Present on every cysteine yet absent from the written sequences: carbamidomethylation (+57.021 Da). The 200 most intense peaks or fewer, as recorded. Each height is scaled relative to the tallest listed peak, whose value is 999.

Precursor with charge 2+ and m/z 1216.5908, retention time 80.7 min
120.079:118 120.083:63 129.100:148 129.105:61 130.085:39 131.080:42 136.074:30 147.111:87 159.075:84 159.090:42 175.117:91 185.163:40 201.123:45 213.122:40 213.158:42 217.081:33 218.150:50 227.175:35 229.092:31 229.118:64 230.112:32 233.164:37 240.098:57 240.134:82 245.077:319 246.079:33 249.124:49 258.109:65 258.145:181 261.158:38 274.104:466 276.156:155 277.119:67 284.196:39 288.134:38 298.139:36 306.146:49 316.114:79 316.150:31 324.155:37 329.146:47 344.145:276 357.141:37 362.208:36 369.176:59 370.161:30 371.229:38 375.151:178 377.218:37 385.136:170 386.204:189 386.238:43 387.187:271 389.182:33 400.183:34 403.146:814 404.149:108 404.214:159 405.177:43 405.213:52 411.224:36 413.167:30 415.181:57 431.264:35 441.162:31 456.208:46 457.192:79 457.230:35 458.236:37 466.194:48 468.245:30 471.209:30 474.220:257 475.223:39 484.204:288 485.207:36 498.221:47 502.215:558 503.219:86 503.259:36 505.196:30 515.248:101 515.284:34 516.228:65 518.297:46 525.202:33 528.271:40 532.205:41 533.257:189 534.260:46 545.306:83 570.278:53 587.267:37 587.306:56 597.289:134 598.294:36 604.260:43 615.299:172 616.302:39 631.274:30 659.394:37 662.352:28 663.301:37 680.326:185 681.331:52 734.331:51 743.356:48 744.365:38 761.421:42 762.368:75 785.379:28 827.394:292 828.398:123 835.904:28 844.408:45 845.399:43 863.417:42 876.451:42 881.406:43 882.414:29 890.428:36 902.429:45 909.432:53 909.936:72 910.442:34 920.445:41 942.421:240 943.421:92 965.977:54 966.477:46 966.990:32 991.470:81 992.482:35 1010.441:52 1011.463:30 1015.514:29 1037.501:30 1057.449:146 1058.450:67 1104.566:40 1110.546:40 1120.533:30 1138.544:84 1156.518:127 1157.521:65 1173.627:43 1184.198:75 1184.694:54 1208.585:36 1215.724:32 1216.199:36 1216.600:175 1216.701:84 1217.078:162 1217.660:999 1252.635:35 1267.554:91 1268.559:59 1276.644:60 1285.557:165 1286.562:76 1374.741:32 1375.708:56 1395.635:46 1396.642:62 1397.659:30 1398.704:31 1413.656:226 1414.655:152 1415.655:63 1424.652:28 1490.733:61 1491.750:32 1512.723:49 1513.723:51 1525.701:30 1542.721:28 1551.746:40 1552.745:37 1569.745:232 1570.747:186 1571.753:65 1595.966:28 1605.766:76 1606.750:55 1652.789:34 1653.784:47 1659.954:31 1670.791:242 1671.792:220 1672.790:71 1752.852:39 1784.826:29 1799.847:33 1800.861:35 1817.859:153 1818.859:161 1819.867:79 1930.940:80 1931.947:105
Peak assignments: 403.146 -> b4, 502.215 -> b5, 274.104 -> b3, 245.077 -> DE internal, 827.394 -> y6, 484.204 -> b5-H2O, 344.145 -> DEV internal, 387.187 -> y3-NH3, 474.220 -> a5, 1670.791 -> y14, 942.421 -> y7, 1569.745 -> y13, 1413.656 -> y11, 1671.792 -> y14 M+1, 533.257 -> y4, 386.204 -> y3-H2O, 1570.747 -> y13 M+1, 680.326 -> y5, 258.145 -> y2-H2O, 375.151 -> a4, 615.299 -> b6, 385.136 -> b4-H2O, 1285.557 -> y10, 1818.859 -> y15 M+1, 404.214 -> y3, 276.156 -> y2, 1817.859 -> y15, 1414.655 -> y11 M+1, 1057.449 -> y8, 597.289 -> b6-H2O, 1156.518 -> y9, 828.398 -> y6 M+1, 120.079 -> immonium F, 404.149 -> b4 M+1, 1931.947 -> y16 M+1, 515.248 -> y4-H2O, 943.421 -> y7 M+1, 1267.554 -> y10-H2O, 147.111 -> y1, 503.219 -> b5 M+1, 159.075 -> b2, 1930.940 -> y16, 316.114 -> ADE internal, 1819.867 -> y15 M+2, 1286.562 -> y10 M+1, 1605.766 -> b15, 762.368 -> b7, 909.936 -> y15 2+ M+1, 1672.790 -> y14 M+2, 1058.450 -> y8 M+1, 277.119 -> FE internal, 258.109 -> EQ internal, 1157.521 -> y9 M+1, 1571.753 -> y13 M+2, 516.228 -> y4-NH3, 229.118 -> EV internal, 1415.655 -> y11 M+2, 1396.642 -> y11-H2O M+1, 1490.733 -> b14, 1276.644 -> b12, 1268.559 -> y10-H2O M+1, 415.181 -> ADEV internal, 240.098 -> EQ-H2O internal, 587.306 -> a6, 1375.708 -> b13, 965.977 -> y16 2+, 909.432 -> y15 2+, 405.213 -> FTGV internal, 681.331 -> y5 M+1, 1513.723 -> y12 M+1, 306.146 -> FTG internal, 1512.723 -> y12, 249.124 -> FT internal, 1653.784 -> y14-H2O M+1, 966.477 -> y16 2+ M+1, 534.260 -> y4 M+1, 1395.635 -> y11-H2O, 902.429 -> b9-H2O, 201.123 -> EV-CO internal, 386.238 -> TGVK internal, 845.399 -> b8-H2O, 405.177 -> FEQ internal, 863.417 -> b8, 131.080 -> a2, 213.158 -> VL internal, 920.445 -> b9, 185.163 -> VL-CO internal, 1551.746 -> y13-H2O, 130.085 -> y1-NH3, 475.223 -> a5 M+1, 616.302 -> b6 M+1, 261.158 -> LF internal, 288.134 -> FTG-H2O internal, 1552.745 -> y13-H2O M+1, 663.301 -> y5-NH3, 233.164 -> LF-CO internal, 362.208 -> LFT internal, 485.207 -> b5-H2O M+1, 598.294 -> b6-H2O M+1, 457.230 -> DEVL internal, 1800.861 -> y15-H2O M+1, 1652.789 -> y14-H2O, 910.442 -> y15 2+ M+2, 1799.847 -> y15-H2O, 217.081 -> DE-CO internal, 525.202 -> DDFF internal, 246.079 -> DE internal M+1, 230.112 -> EQ-CO internal, 1015.514 -> y17 2+, 835.904 -> y14 2+, 785.379 -> y13 2+
Candidate: SADEVLFTGVKEVDDFFEQEK
Match probability: 0.90
Calculated mass: 2431.1431 Da
Organism: Homo sapiens
Precursor neutral mass: 2431.167 Da

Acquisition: Organism: Homo sapiens. Sample conditions: clinical group: histologically normal; time: fetal; material: liver; extract: basic reversed-phase peptide fractionation; method: basic reversed-phase fractionation, LTQ Orbitrap Elite; fraction: 05. Digested with trypsin. The experiment used HCD for fragmentation.